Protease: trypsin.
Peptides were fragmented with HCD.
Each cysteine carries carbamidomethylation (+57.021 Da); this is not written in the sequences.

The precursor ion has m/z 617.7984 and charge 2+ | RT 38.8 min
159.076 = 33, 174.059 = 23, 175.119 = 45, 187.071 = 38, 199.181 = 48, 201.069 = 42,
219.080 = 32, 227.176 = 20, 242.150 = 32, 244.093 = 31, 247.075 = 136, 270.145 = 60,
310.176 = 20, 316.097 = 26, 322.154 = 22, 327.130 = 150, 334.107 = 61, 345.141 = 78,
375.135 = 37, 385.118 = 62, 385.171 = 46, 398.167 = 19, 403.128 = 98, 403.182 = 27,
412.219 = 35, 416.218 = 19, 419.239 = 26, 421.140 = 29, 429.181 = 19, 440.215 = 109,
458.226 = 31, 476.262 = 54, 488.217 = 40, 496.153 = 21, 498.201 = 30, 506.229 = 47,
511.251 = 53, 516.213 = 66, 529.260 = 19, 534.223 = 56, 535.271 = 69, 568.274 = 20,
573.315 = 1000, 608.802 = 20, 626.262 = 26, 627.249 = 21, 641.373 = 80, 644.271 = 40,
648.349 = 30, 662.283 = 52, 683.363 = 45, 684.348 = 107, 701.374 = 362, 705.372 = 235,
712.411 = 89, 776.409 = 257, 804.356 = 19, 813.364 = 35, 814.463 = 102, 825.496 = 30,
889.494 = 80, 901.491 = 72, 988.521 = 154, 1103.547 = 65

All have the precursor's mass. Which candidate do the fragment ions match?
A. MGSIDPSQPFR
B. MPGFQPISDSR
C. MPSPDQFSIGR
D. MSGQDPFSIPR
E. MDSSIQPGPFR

Answer: E, MDSSIQPGPFR. The number of matched b and y ions is 3 for A, 2 for B, 2 for C, 5 for D and 14 for E.

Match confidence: 99%
Peaks accounted for: 175.12 y1, 219.08 a2, 242.15 internal-IQ, 247.08 b2, 316.10 b3-H2O, 334.11 b3, 403.13 b4-H2O, 403.18 internal-DSSI, 419.24 y3, 421.14 b4, 476.26 y4, 506.23 a5, 516.21 b5-H2O, 534.22 b5, 573.32 y5, 644.27 b6-H2O, 662.28 b6, 684.35 y6-NH3, 701.37 y6, 814.46 y7, 901.49 y8, 988.52 y9, 1103.55 y10